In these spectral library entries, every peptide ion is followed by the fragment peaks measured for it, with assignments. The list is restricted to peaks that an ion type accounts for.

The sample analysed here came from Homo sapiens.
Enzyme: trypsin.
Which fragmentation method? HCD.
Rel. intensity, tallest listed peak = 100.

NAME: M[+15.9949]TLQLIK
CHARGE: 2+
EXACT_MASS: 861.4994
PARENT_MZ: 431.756
# mass/charge  norm. int.  annotation
129.102  31  y1-H2O
130.086  42  y1-NH3
147.112  86  y1
221.095  12  a2
242.149  24  int(LQ)
249.090  21  b2
260.196  38  y2
307.715  9  y5^2+
349.233  23  y6-H2O^2+
355.233  28  int(LQL)
362.173  8  b3
373.279  36  y3
399.756  13  parent-CH4SO^2+
422.750  16  parent-H2O^2+
423.245  21  parent-NH3^2+
456.282  9  int(TLQL)
472.219  8  b4-H2O
483.327  15  y4-H2O
484.312  31  y4-NH3
490.230  10  b4
501.338  53  y4
585.303  8  b5-H2O
614.422  100  y5
715.468  23  y6
Estimated confidence: firm

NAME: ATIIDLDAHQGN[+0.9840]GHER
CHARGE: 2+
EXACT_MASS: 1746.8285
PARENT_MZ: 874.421
# mass/charge  norm. int.  annotation
173.091  6  b2
175.118  14  y1
268.165  54  b3-H2O
286.176  17  b3
304.159  6  y2
342.203  11  int(IID)
399.259  8  b4
441.219  5  y3
457.226  7  int(IDLD)
468.206  8  y8^2+
481.215  6  y4-NH3
496.276  10  b5-H2O
498.241  100  y4
503.724  8  y9^2+
514.285  14  b5
595.256  7  y5-H2O
613.268  21  y5
617.782  24  y11^2+
670.290  42  y6
675.296  15  y12^2+
731.837  29  y13^2+
742.393  6  b7
781.327  9  y7-NH3
788.375  14  y14^2+
798.347  36  y7
865.415  29  parent-H2O^2+
922.493  7  a9
935.406  40  y8
950.493  12  b9
1006.440  46  y9
1078.545  17  b10
1103.455  6  y10-H2O
1121.467  38  y10
1234.563  18  y11
1250.596  19  b12
1349.577  42  y12
1462.672  12  y13
Estimated confidence: firm